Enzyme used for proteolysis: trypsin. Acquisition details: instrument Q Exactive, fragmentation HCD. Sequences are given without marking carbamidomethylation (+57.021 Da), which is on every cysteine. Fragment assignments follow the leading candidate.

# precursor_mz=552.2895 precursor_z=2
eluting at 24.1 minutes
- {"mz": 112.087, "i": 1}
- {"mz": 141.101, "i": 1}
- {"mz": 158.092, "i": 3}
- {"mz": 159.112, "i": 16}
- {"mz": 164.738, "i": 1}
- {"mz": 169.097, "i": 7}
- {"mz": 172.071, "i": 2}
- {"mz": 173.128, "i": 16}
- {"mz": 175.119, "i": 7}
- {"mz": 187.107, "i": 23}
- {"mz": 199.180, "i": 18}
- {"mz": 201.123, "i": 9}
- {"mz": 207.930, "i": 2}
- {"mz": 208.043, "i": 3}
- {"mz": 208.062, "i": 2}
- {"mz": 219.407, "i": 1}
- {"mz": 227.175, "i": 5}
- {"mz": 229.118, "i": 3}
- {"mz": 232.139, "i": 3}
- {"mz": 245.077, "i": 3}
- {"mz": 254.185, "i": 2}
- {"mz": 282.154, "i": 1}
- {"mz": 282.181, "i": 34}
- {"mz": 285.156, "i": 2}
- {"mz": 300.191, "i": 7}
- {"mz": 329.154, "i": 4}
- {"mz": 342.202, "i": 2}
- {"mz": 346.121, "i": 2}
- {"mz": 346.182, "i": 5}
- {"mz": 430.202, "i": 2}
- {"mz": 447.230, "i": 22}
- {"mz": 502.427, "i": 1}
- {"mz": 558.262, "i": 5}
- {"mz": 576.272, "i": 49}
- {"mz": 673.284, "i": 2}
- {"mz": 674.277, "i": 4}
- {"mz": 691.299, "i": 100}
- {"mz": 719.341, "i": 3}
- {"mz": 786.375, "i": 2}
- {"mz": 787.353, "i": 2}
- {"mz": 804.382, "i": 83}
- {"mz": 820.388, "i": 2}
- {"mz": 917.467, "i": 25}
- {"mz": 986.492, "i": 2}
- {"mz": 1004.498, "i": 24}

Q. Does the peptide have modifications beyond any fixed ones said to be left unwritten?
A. No, nothing to report.

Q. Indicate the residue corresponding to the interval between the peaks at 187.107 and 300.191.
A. The spacing comes out at 113.084. That corresponds to leucine or isoleucine (L/I), residue mass 113.084.

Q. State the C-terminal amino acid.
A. R, that is, arginine.

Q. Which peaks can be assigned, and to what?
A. 175.119 is y1 +R | 232.139 is y2 +G | 346.182 is y3 +N | 447.230 is y4 +T | 576.272 is y5 +E | 691.299 is y6 +D | 804.382 is y7 +I | 917.467 is y8 +I | 1004.498 is y9 +S | 187.107 is b2 +VS | 300.191 is b3 +I | 158.092 is y1-NH3 | 329.154 is y3-NH3 | 430.202 is y4-NH3 | 558.262 is y5-H2O | 673.284 is y6-H2O | 674.277 is y6-NH3 | 786.375 is y7-H2O | 787.353 is y7-NH3 | 986.492 is y9-H2O | 169.097 is b2-H2O | 282.181 is b3-H2O | 159.112 is a2 | 172.071 is int(NG) | 173.128 is int(SI-CO) | 199.180 is int(II-CO) | 201.123 is int(SI) | 227.175 is int(II) | 229.118 is int(ID) | 245.077 is int(DE) | 342.202 is int(IID) | 346.121 is int(DET) | 112.087 is R-NH3 immonium

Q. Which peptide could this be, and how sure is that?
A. VSIIDETNGR - very high

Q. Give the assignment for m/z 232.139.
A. m/z 232.139 is labelled y2, which refers to the last 2 residues (GR), charge 1+.

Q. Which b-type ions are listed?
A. b2 and b3.

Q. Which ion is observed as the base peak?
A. The peak at m/z 691.299 comes from y6, that is, the last 6 residues (DETNGR), charge 1+.